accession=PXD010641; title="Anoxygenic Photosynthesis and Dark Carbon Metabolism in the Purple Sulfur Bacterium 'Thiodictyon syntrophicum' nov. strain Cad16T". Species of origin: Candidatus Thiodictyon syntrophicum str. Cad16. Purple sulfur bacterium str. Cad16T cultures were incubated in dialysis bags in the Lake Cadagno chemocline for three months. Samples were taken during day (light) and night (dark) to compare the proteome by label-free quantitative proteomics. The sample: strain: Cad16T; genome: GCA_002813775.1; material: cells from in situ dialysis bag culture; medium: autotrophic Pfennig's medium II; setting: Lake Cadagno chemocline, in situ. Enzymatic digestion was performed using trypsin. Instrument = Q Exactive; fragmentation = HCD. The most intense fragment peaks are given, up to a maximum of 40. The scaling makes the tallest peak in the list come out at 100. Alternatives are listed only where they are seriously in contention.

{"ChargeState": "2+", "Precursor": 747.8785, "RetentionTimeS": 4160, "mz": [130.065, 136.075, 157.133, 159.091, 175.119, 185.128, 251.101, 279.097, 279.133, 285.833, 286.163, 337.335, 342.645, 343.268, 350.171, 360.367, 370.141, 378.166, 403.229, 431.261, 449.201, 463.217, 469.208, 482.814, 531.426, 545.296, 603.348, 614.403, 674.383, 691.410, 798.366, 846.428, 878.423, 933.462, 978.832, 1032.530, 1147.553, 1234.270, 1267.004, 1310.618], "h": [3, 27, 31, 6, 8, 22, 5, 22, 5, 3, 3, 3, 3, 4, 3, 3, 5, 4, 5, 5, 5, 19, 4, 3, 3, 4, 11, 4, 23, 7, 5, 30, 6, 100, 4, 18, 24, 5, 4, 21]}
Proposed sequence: AIYDVSGDASLLDR
How sure: secure
Monoisotopic mass: 1493.7362 Da
Precursor mass error: +4.2 ppm
Explained intensity: 78%
Backbone bonds with an ion: 9 of 13
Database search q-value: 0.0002
From protein: Chlorophyll synthesis pathway protein BchC (THSYN_31090, A0A2K8UJQ2)
Protein positions: 203-216
Species: Candidatus Thiodictyon
Neutral mass: 1493.742 Da
Order taken from the database: A1-I2, G7-D8, S10-L11, L12-D13
Peak labels: 136.075 -> immonium Y | 157.133 -> a2 | 175.119 -> y1 | 185.128 -> b2 | 251.101 -> internal YD-CO | 279.097 -> internal YD | 378.166 -> internal YDV | 403.229 -> y3 | 463.217 -> b4 | 603.348 -> y5 | 674.383 -> y6 | 846.428 -> y8 | 933.462 -> y9 | 1032.530 -> y10 | 1147.553 -> y11 | 1310.618 -> y12